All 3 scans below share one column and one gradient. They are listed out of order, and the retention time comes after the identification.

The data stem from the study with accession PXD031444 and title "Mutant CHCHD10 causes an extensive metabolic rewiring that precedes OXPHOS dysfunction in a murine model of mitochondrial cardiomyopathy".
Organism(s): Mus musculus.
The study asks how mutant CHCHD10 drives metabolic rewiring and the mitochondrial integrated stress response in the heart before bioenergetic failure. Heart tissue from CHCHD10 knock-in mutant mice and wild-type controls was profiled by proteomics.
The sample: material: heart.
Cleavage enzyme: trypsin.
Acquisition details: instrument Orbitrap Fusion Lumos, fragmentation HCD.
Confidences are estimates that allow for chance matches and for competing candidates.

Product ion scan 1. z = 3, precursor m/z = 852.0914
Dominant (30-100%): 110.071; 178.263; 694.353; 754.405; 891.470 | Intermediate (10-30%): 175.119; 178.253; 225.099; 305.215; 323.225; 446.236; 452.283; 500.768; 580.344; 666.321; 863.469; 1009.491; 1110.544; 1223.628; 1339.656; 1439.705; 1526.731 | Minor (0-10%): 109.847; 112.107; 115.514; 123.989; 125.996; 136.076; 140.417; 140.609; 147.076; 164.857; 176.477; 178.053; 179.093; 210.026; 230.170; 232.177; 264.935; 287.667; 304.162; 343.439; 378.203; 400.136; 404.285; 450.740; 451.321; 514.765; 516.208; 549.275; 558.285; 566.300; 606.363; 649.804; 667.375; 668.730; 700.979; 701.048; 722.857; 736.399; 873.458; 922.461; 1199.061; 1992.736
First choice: [+304.2071]-FQSSHHSTDITSLDQYVER - confident
Ions assigned: 175.119 -> y1 +R | 304.162 -> y2 +E | 566.300 -> y4 +YV | 694.353 -> y5 +Q | 922.461 -> y7 +LD | 1009.491 -> y8 +S | 1110.544 -> y9 +T | 1223.628 -> y10 +I | 1439.705 -> y12 +TD | 1526.731 -> y13 +S | 452.283 -> b1 +[+304.2071]-F | 580.344 -> b2 +Q | 667.375 -> b3 +S | 754.405 -> b4 +S | 891.470 -> b5 +H | 446.236 -> b5^2+ | 514.765 -> b6^2+ +H | 558.285 -> b7^2+ +S | 666.321 -> b9^2+ +TD | 722.857 -> b10^2+ +I | 549.275 -> y4-NH3 | 736.399 -> b4-H2O | 863.469 -> a5 | 225.099 -> internal-SH | 110.071 -> H immonium | 136.076 -> Y immonium | 305.215 -> intact tag
RT: 51.4 min

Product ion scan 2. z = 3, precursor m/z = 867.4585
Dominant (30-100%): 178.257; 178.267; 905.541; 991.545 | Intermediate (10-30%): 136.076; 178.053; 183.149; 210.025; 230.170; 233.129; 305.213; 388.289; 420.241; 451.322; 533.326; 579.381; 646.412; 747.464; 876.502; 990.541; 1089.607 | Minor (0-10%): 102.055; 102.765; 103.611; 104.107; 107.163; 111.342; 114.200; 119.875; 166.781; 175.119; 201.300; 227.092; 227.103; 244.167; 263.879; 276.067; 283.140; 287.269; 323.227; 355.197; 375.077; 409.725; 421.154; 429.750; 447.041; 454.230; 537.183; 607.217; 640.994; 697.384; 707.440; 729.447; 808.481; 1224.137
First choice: [+304.2071]-DLLTENVPYC[+57.0215]DAPTQK[+304.2071]Q - confident
Ions assigned: 579.381 -> y2 +K[+304.2071]Q | 707.440 -> y3 +Q | 808.481 -> y4 +T | 905.541 -> y5 +P | 420.241 -> b1 +[+304.2071]-D | 533.326 -> b2 +L | 646.412 -> b3 +L | 747.464 -> b4 +T | 876.502 -> b5 +E | 990.541 -> b6 +N | 1089.607 -> b7 +V | 729.447 -> b4-H2O | 421.154 -> internal-PYC[+57.0215] | 607.217 -> internal-PYC[+57.0215]DA | 102.055 -> E immonium | 136.076 -> Y immonium | 305.213 -> intact tag
RT: 64.2 min

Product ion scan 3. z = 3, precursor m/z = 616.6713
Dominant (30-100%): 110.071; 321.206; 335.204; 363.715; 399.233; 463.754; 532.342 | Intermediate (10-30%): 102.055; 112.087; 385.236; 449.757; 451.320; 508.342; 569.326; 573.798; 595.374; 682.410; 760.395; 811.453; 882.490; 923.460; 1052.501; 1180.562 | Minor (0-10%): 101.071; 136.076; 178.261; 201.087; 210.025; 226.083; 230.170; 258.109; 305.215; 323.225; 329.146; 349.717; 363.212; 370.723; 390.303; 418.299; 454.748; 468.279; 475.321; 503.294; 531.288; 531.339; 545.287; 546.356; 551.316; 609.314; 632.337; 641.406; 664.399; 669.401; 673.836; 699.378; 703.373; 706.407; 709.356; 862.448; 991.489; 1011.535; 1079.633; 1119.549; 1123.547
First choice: [+304.2071]-YTIEAENQSGK[+304.2071] - confident
Ions assigned: 451.320 -> y1 +K[+304.2071] | 508.342 -> y2 +G | 595.374 -> y3 +S | 468.279 -> b1 +[+304.2071]-Y | 569.326 -> b2 +T | 682.410 -> b3 +I | 811.453 -> b4 +E | 882.490 -> b5 +A | 1011.535 -> b6 +E | 706.407 -> y4-NH3 | 551.316 -> b2-H2O | 664.399 -> b3-H2O | 101.071 -> Q immonium | 102.055 -> E immonium | 136.076 -> Y immonium | 305.215 -> intact tag
RT: 37.3 min